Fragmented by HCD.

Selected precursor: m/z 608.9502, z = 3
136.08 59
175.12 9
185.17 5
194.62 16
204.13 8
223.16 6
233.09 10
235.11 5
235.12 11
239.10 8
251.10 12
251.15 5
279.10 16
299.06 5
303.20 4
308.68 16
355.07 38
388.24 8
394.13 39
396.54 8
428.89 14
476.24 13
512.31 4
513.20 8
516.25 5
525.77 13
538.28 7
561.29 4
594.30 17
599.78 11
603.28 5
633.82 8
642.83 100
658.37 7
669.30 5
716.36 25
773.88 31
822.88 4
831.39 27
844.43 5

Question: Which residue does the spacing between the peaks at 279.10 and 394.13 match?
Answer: For a gap of 115.03, the match is aspartate (D), with residue mass 115.03.

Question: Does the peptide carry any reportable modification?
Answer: Nope.

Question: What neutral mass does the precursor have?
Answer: From (m/z − 1.00728) × 3 we get 1823.829 Da.

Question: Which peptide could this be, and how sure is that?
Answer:
* YDDFPHVGYDLDGRR: 99%

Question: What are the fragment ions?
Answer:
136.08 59 immonium Y
175.12 9 y1
185.17 5 n/a
194.62 16 y3^2
204.13 8 n/a
223.16 6 n/a
233.09 10 n/a
235.11 5 n/a
235.12 11 internal PH
239.10 8 n/a
251.10 12 a2
251.15 5 n/a
279.10 16 b2
299.06 5 n/a
303.20 4 n/a
308.68 16 y5^2
355.07 38 n/a
388.24 8 y3
394.13 39 b3
396.54 8 n/a
428.89 14 n/a
476.24 13 y8^2
512.31 4 n/a
513.20 8 n/a
516.25 5 y13^3
525.77 13 y9^2
538.28 7 n/a
561.29 4 n/a
594.30 17 y10^2
599.78 11 n/a
603.28 5 precursor-NH3^3
633.82 8 y11-H2O^2
642.83 100 y11^2
658.37 7 n/a
669.30 5 internal PHVGYD
716.36 25 y12^2
773.88 31 y13^2
822.88 4 y14-NH3^2
831.39 27 y14^2
844.43 5 n/a